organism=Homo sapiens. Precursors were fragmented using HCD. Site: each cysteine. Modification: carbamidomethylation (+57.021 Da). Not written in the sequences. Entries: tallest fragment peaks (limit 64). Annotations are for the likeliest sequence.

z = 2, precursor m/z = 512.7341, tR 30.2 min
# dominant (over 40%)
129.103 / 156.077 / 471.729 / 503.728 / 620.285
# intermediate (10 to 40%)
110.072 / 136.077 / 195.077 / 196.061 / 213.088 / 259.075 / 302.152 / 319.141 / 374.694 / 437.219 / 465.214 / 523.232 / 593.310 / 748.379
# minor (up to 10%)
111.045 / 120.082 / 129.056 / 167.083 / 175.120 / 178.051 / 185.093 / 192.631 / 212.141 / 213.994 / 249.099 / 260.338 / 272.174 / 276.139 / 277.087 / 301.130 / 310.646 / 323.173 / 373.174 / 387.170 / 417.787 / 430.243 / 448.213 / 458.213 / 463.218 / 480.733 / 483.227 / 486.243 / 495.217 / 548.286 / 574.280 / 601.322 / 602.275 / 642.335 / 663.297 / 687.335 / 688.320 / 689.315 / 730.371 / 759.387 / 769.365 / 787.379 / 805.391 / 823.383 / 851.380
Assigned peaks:
- 620.285: y5
- 156.077: y1
- 503.728: precursor-H2O^2
- 110.072: Imm-H
- 465.214: PGFY internal
- 319.141: y2
- 748.379: y6
- 302.152: PGF internal
- 523.232: y4
- 213.088: b2-CH4SO
- 374.694: y6^2
- 259.075: b2-H2O
- 136.077: Imm-Y
- 851.380: b7-H2O
- 480.733: precursor-CH4SO^2
- 301.130: y2-H2O
- 277.087: b2
- 448.213: y7^2
- 688.320: b6-H2O
- 310.646: y5^2
- 805.391: b7-CH4SO
- 387.170: b3-H2O
- 120.082: Imm-F
- 276.139: M[Oxidation]K internal
Peptide: EM[Oxidation]KPGFYH (prob. 99%)
Modifications: oxidation on M2
Formula: C47H65N11O13S
Precursor mass error: +5.1 ppm
Intensity explained: 59%
Protein's organism: Homo sapiens
Residues whose order the peaks leave open: G5-F6